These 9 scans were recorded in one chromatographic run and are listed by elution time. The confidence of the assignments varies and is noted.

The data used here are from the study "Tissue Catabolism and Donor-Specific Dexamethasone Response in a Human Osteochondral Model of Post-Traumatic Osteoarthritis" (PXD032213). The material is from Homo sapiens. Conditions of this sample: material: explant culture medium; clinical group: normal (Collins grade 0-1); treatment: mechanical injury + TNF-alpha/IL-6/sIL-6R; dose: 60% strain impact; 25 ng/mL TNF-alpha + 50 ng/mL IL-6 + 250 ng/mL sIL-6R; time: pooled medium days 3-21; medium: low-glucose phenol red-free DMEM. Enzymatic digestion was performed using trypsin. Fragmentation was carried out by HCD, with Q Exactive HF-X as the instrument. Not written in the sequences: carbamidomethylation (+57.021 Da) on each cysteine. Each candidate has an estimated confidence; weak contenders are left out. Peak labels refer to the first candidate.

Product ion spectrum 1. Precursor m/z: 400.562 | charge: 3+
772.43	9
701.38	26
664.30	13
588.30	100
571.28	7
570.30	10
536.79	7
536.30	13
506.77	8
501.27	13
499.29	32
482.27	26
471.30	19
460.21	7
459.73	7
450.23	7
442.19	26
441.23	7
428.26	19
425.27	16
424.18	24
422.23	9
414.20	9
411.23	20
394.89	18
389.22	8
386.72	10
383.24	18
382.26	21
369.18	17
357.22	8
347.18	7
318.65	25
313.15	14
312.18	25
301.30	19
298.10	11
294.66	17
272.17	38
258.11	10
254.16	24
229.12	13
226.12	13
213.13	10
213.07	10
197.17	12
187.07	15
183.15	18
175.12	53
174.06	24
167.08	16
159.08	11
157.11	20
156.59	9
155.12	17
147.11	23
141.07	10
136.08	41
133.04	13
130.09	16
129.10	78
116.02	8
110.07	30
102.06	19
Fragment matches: 147.11 y1+, 501.27 y4+, 588.30 y5+, 294.66 y5++, 701.38 y6+, 772.43 y7+, 386.72 y7++, 422.23 y8++, 536.30 y10++, 357.22 b3+, 428.26 b4+, 499.29 b5+, 129.10 y1-H2O+, 130.09 y1-NH3+, 570.30 y5-H2O+, 571.28 y5-NH3+, 411.23 b4-NH3+, 482.27 b5-NH3+, 471.30 a5+, 394.89 precursor-NH3+++, 258.11 internal DAA, 313.15 internal SD(-h2o)K, 369.18 internal AISD(-h2o), 442.19 internal SD(-h2o)KE, 102.06 immonium E
Peptide: KIDAAISD(-h2o)KEK
Confidence in the match: low, 45%
Alternatives: KIDAAISDKE(-h2o)K [very low, 35%]; KIDAAIS(-h2o)DKEK [very low, 5%]
The peaks do not settle the modification site.

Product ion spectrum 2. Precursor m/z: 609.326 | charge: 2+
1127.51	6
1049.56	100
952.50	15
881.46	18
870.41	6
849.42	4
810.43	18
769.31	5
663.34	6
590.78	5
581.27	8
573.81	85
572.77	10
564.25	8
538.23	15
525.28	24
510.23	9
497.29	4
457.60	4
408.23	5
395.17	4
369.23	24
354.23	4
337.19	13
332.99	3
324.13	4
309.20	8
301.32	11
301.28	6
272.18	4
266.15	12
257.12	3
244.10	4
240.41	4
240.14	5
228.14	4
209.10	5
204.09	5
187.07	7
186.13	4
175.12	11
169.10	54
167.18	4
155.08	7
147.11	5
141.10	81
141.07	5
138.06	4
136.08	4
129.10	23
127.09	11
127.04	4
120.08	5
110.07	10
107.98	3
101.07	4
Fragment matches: 175.12 y1+, 272.18 y2+, 369.23 y3+, 497.29 y4+, 810.43 y7+, 881.46 y8+, 952.50 y9+, 1049.56 y10+, 525.28 y10++, 573.81 y11++, 169.10 b2+, 266.15 b3+, 337.19 b4+, 408.23 b5+, 849.42 b9+, 141.10 a2+, 309.20 a4+, 240.14 internal PAA, 257.12 internal QQ, 101.07 immonium Q
Peptide: APPAAGQQQPPR
Confidence in the match: very high, 99%
Alternatives: none found
Cleavages seen: 9 of 11
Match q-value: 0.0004
Residues the ladder does not order: G6-Q8

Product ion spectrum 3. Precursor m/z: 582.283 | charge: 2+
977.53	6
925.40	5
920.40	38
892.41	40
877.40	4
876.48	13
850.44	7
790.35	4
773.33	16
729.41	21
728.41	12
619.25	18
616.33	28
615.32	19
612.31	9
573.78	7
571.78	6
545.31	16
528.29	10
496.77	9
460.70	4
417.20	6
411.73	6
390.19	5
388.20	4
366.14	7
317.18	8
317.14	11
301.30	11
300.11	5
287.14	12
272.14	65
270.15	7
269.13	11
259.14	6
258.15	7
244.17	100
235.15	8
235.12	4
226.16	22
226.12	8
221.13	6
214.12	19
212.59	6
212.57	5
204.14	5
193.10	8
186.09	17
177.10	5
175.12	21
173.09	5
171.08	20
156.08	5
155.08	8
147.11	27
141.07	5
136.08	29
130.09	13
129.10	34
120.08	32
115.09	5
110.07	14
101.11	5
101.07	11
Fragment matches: 147.11 y1+, 244.17 y2+, 545.31 y5+, 272.14 b2+, 619.25 b5+, 773.33 b7+, 920.40 b8+, 460.70 b8++, 129.10 y1-H2O+, 130.09 y1-NH3+, 226.16 y2-H2O+, 892.41 a8+, 573.78 precursor-NH3++, 155.08 internal PG, 101.11 immonium K, 120.08 immonium F
Peptide: RN(deam)SMEPGFPK
Confidence in the match: high, 90%
Alternatives: none found
Cleavages seen: 5 of 9
Residues the ladder does not order: R1-N2, S3-E5, P6-G7

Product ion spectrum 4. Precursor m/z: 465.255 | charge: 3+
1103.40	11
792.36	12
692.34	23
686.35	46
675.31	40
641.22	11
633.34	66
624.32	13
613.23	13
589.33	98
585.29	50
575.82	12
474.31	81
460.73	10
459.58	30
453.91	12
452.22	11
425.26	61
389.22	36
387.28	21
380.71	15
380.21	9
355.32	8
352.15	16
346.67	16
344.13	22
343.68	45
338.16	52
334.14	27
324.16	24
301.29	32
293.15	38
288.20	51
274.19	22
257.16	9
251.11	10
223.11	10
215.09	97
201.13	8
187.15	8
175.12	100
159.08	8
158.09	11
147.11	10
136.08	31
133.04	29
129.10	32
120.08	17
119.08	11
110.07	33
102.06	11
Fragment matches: 175.12 y1+, 274.19 y2+, 387.28 y3+, 474.31 y4+, 589.33 y5+, 575.82 y9++, 633.34 y10++, 692.34 b5+, 346.67 b5++, 460.73 b7++, 158.09 y1-NH3+, 257.16 y2-NH3+, 624.32 y10-H2O++, 675.31 b5-NH3+, 338.16 b5-NH3++, 452.22 b7-NH3++, 459.58 precursor-NH3+++, 201.13 internal SL, 102.06 immonium E, 136.08 immonium Y
Peptide: KDRYEIN(deam)SLVR
Confidence in the match: very high, 99%
Alternatives: none found
Cleavages seen: 8 of 10
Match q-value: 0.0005
Residues the ladder does not order: R3-E5

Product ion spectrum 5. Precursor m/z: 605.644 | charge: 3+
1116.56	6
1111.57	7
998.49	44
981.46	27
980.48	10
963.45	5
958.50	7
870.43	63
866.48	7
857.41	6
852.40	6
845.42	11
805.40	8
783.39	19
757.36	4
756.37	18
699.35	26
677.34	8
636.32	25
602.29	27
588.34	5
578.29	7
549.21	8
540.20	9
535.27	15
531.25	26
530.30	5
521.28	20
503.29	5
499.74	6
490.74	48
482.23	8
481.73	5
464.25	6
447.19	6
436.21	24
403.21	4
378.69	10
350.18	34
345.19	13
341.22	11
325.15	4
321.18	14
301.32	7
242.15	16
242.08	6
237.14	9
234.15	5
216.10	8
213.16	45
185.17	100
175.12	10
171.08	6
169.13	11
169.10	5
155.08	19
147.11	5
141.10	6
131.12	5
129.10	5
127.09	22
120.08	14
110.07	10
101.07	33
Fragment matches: 175.12 y1+, 345.19 y3+, 531.25 y5+, 602.29 y6+, 699.35 y7+, 350.18 y7++, 756.37 y8+, 378.69 y8++, 857.41 y9+, 155.08 b2+, 325.15 b4+, 521.28 b6+, 578.29 b7+, 845.42 b10+, 958.50 b11+, 1116.56 b13+, 870.43 y19-H2O++, 127.09 a2+, 464.25 internal PP(ox)GPV
Peptide: GPP(ox)GPVGPP(ox)GLTGPAGEP(ox)GR
Confidence in the match: moderate, 65%
Alternatives: another sequence or form [very low, 35%]

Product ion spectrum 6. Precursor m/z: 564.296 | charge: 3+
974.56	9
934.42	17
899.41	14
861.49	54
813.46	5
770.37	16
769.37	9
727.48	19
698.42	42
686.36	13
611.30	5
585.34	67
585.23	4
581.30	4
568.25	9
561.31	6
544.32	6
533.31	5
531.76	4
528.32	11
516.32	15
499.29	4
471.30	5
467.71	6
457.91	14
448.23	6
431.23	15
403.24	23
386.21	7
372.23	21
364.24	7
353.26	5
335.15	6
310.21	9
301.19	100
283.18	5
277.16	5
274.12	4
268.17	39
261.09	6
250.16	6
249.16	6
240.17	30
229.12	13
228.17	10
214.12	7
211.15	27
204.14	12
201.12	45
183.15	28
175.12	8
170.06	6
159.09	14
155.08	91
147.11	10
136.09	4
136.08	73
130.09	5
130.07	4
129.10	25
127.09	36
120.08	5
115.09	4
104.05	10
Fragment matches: 147.11 y1+, 204.14 y2+, 568.25 y5+, 934.42 y9+, 467.71 y9++, 531.76 y10++, 581.30 y11++, 686.36 y13++, 457.91 y13+++, 130.09 y1-NH3+, 129.10 a2+, 120.08 immonium F, 136.08 immonium Y
Peptide: VGYPIVKPGPN(deam)CGFGK
Confidence in the match: high, 85%
Alternatives: another sequence or form [very low, 15%]
Cleavages seen: 7 of 15
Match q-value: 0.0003
Residues the ladder does not order: V1-Y3, P4-I5, P8-N11, C12-F14

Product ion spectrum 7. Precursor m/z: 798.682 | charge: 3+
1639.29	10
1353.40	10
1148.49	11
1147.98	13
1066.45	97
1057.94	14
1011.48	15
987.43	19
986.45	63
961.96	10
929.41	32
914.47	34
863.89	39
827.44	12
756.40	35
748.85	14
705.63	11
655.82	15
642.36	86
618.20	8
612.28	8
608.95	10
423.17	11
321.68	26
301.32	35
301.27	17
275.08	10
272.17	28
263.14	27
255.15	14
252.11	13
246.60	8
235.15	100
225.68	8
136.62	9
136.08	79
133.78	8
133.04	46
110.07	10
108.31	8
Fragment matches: 272.17 y2+, 642.36 y6+, 321.68 y6++, 756.40 y7+, 827.44 y8+, 914.47 y9+, 748.85 y14++, 863.89 y16++, 929.41 y17++, 986.45 y18++, 1066.45 y19++, 1147.98 y20++, 263.14 b2+, 423.17 b3+, 255.15 y2-NH3+, 1057.94 y19-NH3++, 235.15 a2+, 275.08 internal CN, 133.04 immonium C(cam), 136.08 immonium Y
Peptide: VYCNMETGETCISANPSSVPR, carrying a sodium ion in place of a proton (+21.982 Da) at an undetermined site
Confidence in the match: high, 90%
Alternatives: none found

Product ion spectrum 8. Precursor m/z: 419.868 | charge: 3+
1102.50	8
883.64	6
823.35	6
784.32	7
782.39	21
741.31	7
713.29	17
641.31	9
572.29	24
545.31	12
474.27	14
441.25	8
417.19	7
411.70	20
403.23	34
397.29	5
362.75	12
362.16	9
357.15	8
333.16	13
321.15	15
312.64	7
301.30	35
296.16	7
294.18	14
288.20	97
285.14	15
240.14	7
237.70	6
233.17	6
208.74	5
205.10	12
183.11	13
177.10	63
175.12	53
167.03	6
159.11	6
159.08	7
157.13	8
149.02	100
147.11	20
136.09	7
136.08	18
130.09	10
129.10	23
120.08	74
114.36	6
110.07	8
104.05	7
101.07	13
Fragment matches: 175.12 y1+, 288.20 y2+, 403.23 y3+, 474.27 y4+, 545.31 y5+, 741.31 y7+, 205.10 b2+, 333.16 b3+, 713.29 b7+, 784.32 b8+, 362.16 y7-H2O++, 177.10 a2+, 101.07 immonium Q, 120.08 immonium F
Peptide: GFQALGDAADIR with an aluminium ion in place of three protons (+23.958 Da) (unlocalised)
Confidence in the match: high, 90%
Alternatives: none found

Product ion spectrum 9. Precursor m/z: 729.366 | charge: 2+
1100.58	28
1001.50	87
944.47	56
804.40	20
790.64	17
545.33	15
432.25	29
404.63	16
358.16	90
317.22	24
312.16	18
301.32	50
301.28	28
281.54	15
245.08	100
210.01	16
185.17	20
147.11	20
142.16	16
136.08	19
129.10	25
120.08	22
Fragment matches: 147.11 y1+, 317.22 y3+, 432.25 y4+, 545.33 y5+, 944.47 y10+, 1001.50 y11+, 1100.58 y12+, 245.08 b2+, 358.16 b3+, 129.10 y1-H2O+
Peptide: EDLVGSAS(-h2o)GDLDLGK
Confidence in the match: very low, 30%
Alternatives: EDLVGSASGD(-h2o)LDLGK [very low, 30%]; EDLVGS(-h2o)ASGDLDLGK [very low, 25%]
The peaks do not settle the modification site.